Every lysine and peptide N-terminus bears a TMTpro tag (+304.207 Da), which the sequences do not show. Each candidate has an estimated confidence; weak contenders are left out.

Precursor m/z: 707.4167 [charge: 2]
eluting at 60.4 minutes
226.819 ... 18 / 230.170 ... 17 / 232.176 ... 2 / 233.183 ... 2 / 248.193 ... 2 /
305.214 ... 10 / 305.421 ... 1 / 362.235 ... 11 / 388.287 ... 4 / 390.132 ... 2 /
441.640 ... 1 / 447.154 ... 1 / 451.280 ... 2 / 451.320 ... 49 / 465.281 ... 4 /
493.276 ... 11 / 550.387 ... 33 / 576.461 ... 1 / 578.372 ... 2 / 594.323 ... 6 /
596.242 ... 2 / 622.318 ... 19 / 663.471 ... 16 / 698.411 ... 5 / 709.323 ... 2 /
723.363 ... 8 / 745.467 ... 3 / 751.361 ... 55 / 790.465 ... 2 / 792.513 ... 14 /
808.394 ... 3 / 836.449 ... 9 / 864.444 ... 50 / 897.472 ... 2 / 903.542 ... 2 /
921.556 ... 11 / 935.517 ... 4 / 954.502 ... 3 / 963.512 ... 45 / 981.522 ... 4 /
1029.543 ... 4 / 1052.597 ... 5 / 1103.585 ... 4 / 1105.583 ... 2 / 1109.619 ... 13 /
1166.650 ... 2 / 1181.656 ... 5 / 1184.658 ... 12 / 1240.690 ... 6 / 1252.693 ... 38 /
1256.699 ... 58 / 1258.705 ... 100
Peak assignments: 451.320 is y1 | 550.387 is y2 | 663.471 is y3 | 792.513 is y4 | 921.556 is y5 | 1052.597 is y6 | 362.235 is b1 | 493.276 is b2 | 622.318 is b3 | 751.361 is b4 | 864.444 is b5 | 963.512 is b6 | 903.542 is y5-H2O | 465.281 is a2 | 594.323 is a3 | 723.363 is a4 | 836.449 is a5 | 935.517 is a6 | 698.411 is parent-H2O++ | 390.132 is int(MEE) | 305.214 is intact tag
Call: GMEEIVK
How sure: confident, 99%
PTMs: only the fixed ones | Intensity explained: 54% | Backbone bonds with an ion: 6 of 6 | Order not fixed by the main ion series: none

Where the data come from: The protease used was trypsin. Measurements were performed with Orbitrap Fusion Lumos as the instrument.